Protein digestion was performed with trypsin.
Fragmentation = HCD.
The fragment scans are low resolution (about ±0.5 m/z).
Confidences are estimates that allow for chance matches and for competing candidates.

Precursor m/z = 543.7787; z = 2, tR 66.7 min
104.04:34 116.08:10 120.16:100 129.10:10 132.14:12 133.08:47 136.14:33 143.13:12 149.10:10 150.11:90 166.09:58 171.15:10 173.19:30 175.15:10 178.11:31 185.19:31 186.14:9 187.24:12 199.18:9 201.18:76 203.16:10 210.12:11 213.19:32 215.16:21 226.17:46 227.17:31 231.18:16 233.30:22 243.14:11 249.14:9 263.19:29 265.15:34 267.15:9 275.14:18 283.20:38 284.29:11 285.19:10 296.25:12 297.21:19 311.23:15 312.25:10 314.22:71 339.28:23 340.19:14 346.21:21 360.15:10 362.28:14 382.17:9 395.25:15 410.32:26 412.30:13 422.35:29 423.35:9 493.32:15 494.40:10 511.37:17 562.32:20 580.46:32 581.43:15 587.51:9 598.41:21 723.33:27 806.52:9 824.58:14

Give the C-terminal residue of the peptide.
Methionine, symbol M.

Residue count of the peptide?
The peptide is 10 residues long.

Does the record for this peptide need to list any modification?
Nope.

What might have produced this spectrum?
* APQLTSPELM: 99%

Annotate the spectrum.
150.11 y1 | 263.19 y2 | 297.21 b3 | 410.32 b4 | 511.37 b5 | 598.41 b6 | 824.58 b8 | 132.14 y1-H2O | 493.32 b5-H2O | 580.46 b6-H2O | 806.52 b8-H2O | 104.04 Imm-M | 581.43 b6-H2O M+1

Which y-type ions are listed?
y1 and y2.

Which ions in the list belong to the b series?
b3, b4, b5, b6 and b8.

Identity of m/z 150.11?
The identity of the m/z 150.11 peak is y1: the last residue (M), charge 1+.

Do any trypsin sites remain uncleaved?
None were missed.